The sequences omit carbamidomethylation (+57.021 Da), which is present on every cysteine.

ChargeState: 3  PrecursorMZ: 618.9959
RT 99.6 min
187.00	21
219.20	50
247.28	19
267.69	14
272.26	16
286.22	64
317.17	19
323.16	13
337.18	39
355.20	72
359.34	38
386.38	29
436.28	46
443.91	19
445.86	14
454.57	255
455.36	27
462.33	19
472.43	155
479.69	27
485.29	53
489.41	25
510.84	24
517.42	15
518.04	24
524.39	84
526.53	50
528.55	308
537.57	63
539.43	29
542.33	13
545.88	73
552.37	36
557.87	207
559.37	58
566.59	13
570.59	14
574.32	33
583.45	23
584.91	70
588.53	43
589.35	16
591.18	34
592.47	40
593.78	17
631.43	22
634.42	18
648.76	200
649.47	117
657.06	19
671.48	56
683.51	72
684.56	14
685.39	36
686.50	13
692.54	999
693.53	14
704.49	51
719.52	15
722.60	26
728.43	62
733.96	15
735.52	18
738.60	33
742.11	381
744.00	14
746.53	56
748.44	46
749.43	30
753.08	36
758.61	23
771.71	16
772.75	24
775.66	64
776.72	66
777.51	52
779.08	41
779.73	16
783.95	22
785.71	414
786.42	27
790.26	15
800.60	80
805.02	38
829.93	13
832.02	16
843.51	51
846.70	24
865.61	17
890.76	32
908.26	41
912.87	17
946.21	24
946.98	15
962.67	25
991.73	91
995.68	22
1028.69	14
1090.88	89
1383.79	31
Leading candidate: [+27.9949]-GVTSVSQIFHSPDLAIR [0.85]
Mods: formylation on the N-terminus | Monoisotopic mass: 1853.9636 Da | Mass error: +1.2 ppm | Matched intensity: 56% | Backbone bonds with an ion: 9 of 16 | Source protein: Plasma protease C1 inhibitor (SERPING1, P05155) | Residues: 217-233 | Organism: Homo sapiens | Measured neutral mass: 1853.966 Da | Order taken from the database: G1-V2, V5-S6, F9-H10, S11-D13, A15-R17
Peak labels: 286.22 = b3, 355.20 = b4-H2O, 359.34 = y3, 386.38 = y7^2, 454.57 = y8^2 or y4-H2O, 472.43 = y4, 524.39 = y14^3, 528.55 = y9^2, 557.87 = y15^3, 559.37 = b6, 584.91 = y10^2, 648.76 = y11^2, 692.54 = b13^2 or y12^2, 742.11 = y13^2, 785.71 = y14^2, 800.60 = b8

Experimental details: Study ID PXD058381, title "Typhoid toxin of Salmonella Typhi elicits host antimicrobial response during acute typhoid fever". Species sampled: Homo sapiens. Experimental condition: material: blood plasma, immunodepleted of 14 abundant proteins. The peptides come from proteins digested with trypsin. How were the spectra acquired? On LTQ Orbitrap Elite, using CID. Fragment masses are of low resolution, good to about 0.5 m/z.